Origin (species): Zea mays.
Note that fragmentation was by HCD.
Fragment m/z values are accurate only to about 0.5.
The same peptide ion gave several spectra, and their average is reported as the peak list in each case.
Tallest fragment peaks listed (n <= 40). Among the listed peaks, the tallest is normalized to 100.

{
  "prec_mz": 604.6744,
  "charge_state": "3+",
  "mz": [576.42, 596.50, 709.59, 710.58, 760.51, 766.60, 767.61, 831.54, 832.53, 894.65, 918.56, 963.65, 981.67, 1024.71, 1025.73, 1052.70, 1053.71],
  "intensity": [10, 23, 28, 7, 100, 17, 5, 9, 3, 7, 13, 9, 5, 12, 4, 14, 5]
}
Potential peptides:
#1 RVGLIGLGQSAPSTAAASR: 90%
Mods: none; Formula: C76H134N26O25; Calculated mass: 1811.0013 Da; Explained intensity: 98%; Backbone bonds with an ion: 7 of 18
Peak labels: y6 576.42, y8 760.51, y9 831.54, y10 918.56, b6 596.50, b7 709.59, b8 766.60, b9 894.65, b10 981.67, b11 1052.70, b10-H2O 963.65, a11 1024.71, b7 iso1 710.58, b8 iso1 767.61, y9 iso1 832.53, b11 iso1 1053.71